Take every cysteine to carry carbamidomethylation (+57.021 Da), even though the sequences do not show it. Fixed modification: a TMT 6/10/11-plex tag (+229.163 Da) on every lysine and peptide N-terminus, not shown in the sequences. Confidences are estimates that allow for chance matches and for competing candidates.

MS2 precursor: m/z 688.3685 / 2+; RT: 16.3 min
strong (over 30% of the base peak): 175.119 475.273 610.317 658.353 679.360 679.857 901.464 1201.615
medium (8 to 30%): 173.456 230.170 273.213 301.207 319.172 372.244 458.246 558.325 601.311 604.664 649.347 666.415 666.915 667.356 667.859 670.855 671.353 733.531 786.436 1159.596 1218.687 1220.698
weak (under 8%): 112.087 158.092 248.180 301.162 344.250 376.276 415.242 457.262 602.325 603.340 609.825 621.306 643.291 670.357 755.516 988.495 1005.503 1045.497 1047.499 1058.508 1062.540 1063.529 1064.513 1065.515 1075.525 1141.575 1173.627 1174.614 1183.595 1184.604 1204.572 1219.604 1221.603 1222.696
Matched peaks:
* 175.119 = y1
* 475.273 = y4
* 1075.525 = y9
* 301.207 = b1
* 372.244 = b2
* 558.325 = b3
* 786.436 = b5
* 901.464 = b6
* 988.495 = b7
* 1201.615 = b9
* 601.311 = b9++
* 158.092 = y1-NH3
* 457.262 = y4-H2O
* 458.246 = y4-NH3
* 671.353 = y6-H2O
* 1058.508 = y9-NH3
* 1183.595 = b9-H2O
* 273.213 = a1
* 344.250 = a2
* 1173.627 = a9
* 679.360 = p-H2O++
* 679.857 = p-NH3++
* 301.162 = int(SGR)
* 112.087 = immonium R-NH3
* 230.170 = cleaved tag
Top hit: AAWEVDSGRR 99%
PTMs: only the fixed ones
Molecular formula: C56[13C]4H95N18[15N]O18
Precursor error: +1.3 ppm
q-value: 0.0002
Order not fixed by the main ion series: E4-V5, G8-R9

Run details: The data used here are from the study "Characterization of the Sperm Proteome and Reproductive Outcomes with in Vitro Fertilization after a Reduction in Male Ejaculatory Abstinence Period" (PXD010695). Sample from Homo sapiens. Proteolysis was carried out with trypsin. Spectra were recorded on Orbitrap Fusion using HCD fragmentation.